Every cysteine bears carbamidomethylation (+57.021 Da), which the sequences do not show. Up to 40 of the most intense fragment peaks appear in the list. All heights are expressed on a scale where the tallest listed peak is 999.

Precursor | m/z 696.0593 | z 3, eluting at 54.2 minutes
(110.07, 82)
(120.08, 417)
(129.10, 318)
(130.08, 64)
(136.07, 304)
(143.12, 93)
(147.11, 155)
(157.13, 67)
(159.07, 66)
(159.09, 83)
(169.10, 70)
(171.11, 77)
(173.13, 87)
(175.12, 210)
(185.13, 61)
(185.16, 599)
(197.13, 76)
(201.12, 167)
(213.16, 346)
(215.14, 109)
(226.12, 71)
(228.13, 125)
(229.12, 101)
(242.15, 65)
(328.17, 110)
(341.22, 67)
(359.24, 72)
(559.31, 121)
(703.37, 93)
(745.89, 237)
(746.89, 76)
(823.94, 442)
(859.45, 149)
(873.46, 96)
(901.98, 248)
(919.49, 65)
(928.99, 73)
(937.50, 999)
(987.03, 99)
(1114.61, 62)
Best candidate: unidentified

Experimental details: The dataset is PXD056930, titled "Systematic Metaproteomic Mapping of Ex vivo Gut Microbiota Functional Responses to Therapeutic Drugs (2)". Proteolytic enzyme: trypsin. The mass spectrometer used was Orbitrap Exploris 480, with HCD as the fragmentation method.